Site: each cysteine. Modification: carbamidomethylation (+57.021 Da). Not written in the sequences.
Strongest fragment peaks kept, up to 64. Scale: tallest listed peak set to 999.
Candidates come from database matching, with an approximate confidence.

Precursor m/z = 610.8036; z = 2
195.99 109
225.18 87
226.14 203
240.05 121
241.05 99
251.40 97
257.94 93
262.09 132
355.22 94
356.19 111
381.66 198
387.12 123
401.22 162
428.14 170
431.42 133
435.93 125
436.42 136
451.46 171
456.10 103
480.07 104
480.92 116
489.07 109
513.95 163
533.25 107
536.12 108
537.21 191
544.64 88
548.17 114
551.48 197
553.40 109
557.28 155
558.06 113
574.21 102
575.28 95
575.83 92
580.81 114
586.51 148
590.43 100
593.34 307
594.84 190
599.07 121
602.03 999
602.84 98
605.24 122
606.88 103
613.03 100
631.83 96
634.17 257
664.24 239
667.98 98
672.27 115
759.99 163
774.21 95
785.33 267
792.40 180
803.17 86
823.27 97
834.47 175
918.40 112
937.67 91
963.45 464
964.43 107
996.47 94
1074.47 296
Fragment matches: 262.09 is y2, 664.24 is y6, 834.47 is y8, 963.45 is y9, 257.94 is b2, 387.12 is b3, 557.28 is b5, 785.33 is b7, 1074.47 is b10, 533.25 is y5-H2O, 240.05 is b2-H2O, 602.03 is prec-H2O²⁺, 964.43 is y9 isotope
Call: KEEGIIDSSDK, 0.99
Formula: C50H85N13O22; Mass error: -0.5 ppm; Bond coverage: 6 of 10; Source protein: Eukaryotic translation initiation factor 5 (Eif5, P59325); Species: Mus musculus

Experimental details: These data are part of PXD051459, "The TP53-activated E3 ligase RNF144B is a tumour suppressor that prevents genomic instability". The sample was obtained from Mus musculus. The enzyme used for digestion was trypsin. Run on Orbitrap Eclipse, fragmented with HCD. The fragment scans are low resolution (about ±0.5 m/z).